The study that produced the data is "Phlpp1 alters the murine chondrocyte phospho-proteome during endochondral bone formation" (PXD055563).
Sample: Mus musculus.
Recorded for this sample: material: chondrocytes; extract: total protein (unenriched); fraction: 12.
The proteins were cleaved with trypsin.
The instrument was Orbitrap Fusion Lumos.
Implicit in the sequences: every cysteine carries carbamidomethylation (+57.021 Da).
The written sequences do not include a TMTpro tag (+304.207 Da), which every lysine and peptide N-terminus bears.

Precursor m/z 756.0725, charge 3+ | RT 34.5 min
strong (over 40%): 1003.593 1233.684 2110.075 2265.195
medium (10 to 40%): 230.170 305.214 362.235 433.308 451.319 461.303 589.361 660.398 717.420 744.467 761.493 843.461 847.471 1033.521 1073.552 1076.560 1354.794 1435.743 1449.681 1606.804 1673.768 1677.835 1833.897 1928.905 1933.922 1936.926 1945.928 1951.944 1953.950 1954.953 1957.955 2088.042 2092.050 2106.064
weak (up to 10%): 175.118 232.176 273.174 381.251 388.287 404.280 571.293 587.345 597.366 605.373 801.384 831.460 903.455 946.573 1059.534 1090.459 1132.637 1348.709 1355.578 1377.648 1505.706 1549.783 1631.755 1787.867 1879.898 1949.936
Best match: GVQAGNSDTEGGQPGRK, probability 0.99
PTMs: only the fixed ones
Molecular formula: C81[13C]14H158N26[15N]4O33
Calculated mass: 2265.1959 Da
Mass error: -0.1 ppm
Matched intensity: 41%
Bonds covered: 14 of 16
Protein match: Apoptotic chromatin condensation inducer in the nucleus (Acin1, Q9JIX8)
Position in protein: 832-848
Taxon: Mus musculus
Order taken from the database: P14-R16
Fragment ions: 1003.593 y7; 1233.684 y9; 589.361 b3; 744.467 y4-NH3; 761.493 y4; 362.235 b1; 461.303 b2; 1677.835 y14; 1606.804 y13; 1033.521 b8; 660.398 b4; 451.319 y1; 305.214 tag ion; 433.308 a2; 1435.743 y11; 717.420 b5; 1132.637 y8; 831.460 b6; 1549.783 y12; 946.573 y6; 1348.709 y10; 381.251 y4++; 1505.706 b13; 903.455 y15++; 1377.648 b12